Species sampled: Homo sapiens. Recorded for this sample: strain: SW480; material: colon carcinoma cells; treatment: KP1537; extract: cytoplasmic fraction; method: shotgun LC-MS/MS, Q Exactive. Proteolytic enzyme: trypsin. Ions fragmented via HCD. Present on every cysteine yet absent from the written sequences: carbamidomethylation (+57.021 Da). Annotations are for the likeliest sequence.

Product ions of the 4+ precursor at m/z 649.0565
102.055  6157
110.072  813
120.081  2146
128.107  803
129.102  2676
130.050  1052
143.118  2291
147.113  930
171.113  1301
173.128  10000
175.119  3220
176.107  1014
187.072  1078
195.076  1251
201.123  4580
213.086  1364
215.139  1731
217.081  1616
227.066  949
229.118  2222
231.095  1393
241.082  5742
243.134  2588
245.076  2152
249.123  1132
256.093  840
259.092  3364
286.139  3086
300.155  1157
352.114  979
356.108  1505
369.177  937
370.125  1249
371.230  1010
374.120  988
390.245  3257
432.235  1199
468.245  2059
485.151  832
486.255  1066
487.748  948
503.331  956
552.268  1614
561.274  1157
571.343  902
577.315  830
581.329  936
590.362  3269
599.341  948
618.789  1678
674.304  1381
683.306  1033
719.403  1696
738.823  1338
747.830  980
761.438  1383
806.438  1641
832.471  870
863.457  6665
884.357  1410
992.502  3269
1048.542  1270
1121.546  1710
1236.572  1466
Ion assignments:
E immonium 102.055
internal GI-CO 143.118
internal GI 171.113
a_2 173.128
y_1 175.119
internal EG 187.072
b_2 201.123
internal IE-CO 215.139
internal SE 217.081
internal ED-H2O 227.066
internal VE 229.118
internal EE-H2O 241.082
internal IE 243.134
internal ED 245.076
internal EE 259.092
internal VEG 286.139
internal EGI 300.155
internal EED-H2O 356.108
internal EED 374.120
y_3 390.245
y_8 2+ 432.235
b_5-H2O 468.245
b_5 486.255
y_9-H2O 2+ 487.748
y_4 503.331
y_10-H2O 2+ 552.268
y_10 2+ 561.274
a_6 571.343
b_6-H2O 581.329
y_5 590.362
b_6 599.341
y_11 2+ 618.789
y_12-H2O 2+ 674.304
y_12 2+ 683.306
y_6 719.403
y_13-H2O 2+ 738.823
y_13 2+ 747.830
y_7 806.438
y_8 863.457
y_9 992.502
y_10 1121.546
y_11 1236.572
Proposed peptide: SIVEGIIEEEEEDEEGSESISKR
Assignment confidence: firm
PTMs: none
Molecular formula: C106H173N27O48
Precursor mass error: +1.6 ppm
Explained intensity: 79%
Bond coverage: 15 of 22
Organism: Homo sapiens
Neutral mass: 2592.197 Da
Residues whose order the peaks leave open: S1-I2, V3-G5, I7-E10, S21-K22